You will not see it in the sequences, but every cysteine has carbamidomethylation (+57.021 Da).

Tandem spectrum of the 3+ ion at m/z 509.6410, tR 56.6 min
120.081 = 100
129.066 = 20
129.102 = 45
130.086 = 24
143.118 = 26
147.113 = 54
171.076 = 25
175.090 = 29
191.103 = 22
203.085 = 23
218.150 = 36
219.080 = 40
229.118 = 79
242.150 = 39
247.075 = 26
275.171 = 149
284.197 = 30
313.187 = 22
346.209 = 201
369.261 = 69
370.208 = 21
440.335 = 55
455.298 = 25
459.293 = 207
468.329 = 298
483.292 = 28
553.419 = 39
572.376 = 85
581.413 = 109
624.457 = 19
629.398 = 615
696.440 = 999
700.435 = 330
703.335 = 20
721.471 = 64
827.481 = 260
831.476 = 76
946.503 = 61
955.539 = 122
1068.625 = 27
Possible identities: {"RVLVLDMAGLLAGAK": 0.99}
Mods: none | Formula: C68H123N19O18S | Calculated monoisotopic mass: 1525.9014 Da | Precursor mass error: -0.2 ppm | Share of listed intensity explained: 94% | Cleavages seen: 12 of 14 | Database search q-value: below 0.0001 | Species: Cupriavidus necator
Assignments:
696.440	b6
629.398	y7
700.435	y8
468.329	b4
827.481	b7
459.293	y5
346.209	y4
275.171	y3
955.539	b9
581.413	b5
120.081	b2-NH3^2
572.376	y6
229.118	int. LD
831.476	y9
369.261	b3
946.503	y10
440.335	a4
147.113	y1
129.102	y1-H2O
219.080	int. DM-CO
242.150	int. AGL
553.419	a5
218.150	y2
284.197	int. GLL
175.090	int. MA-CO
1068.625	b10
247.075	int. DM
130.086	y1-NH3
203.085	int. MA
313.187	int. LAGA
129.066	int. AG

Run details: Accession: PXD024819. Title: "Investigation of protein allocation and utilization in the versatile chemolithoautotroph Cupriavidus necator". The sample was taken from Cupriavidus necator H16. Recorded for this sample: strain: H16 (DSM 428); genome: GCA_000009285.2; material: whole cells; setting: chemostat steady state; medium: minimal medium, ammonium limitation (fructose carbon source); dilution rate: 0.20 per hour. Protein digestion was performed with trypsin. Run on Q Exactive HF, fragmented with HCD.